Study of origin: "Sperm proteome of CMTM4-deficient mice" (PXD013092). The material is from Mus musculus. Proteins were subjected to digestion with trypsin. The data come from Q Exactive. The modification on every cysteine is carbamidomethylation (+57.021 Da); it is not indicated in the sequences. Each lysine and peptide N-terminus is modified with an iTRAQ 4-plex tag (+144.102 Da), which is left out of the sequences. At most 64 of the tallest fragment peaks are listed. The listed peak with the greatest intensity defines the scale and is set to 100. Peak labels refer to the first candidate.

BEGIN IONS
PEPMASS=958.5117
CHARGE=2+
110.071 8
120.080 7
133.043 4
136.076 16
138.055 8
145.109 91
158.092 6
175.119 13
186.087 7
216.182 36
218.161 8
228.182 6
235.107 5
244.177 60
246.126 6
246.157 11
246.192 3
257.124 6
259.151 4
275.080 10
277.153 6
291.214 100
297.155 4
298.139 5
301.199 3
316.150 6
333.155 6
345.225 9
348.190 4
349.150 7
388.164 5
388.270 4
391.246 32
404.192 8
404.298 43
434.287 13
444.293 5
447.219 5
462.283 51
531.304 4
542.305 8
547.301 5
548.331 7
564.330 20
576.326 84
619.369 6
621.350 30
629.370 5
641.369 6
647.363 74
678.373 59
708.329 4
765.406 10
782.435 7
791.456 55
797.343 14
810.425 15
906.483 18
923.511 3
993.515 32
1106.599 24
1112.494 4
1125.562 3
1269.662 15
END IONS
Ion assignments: {"y1": 291.214, "cleaved tag": 145.109, "b4": 576.326, "b5": 647.363, "b1": 244.177, "y5": 678.373, "y6": 791.456, "b3": 462.283, "y2": 404.298, "a1": 216.182, "y8": 993.515, "b2": 391.246, "y4": 621.350, "y9": 1106.599, "y3": 564.330, "y7": 906.483, "immonium Y": 136.076, "b6": 810.425, "y10": 1269.662, "a3": 434.287, "internal-GGC": 275.080, "internal-FANA": 404.192, "a6": 782.435, "internal-NAY": 349.150, "a4": 548.331, "internal-AN": 186.087, "immonium F": 120.080, "internal-ANA": 257.124, "internal-YL": 277.153, "internal-LSD": 316.150, "internal-AN-CO": 158.092, "internal-FAN": 333.155, "a5": 619.369, "internal-AY": 235.107, "internal-LSD-H2O": 298.139, "y3-NH3": 547.301, "internal-LGGC": 388.164, "immonium C(cam)": 133.043, "internal-AYL": 348.190, "b7": 923.511, "b9": 1125.562}
Candidates, best first: {"VFANAYLSDLGGCIK": 0.99}
Modified residues: only the fixed ones
Chemical formula: C81[13C]6H138N20[15N]2O24S
Theoretical neutral mass: 1915.0117 Da
Precursor mass error: -1.5 ppm
Bond coverage: 14 of 14
Organism: Mus musculus
Stretches of unproven order: none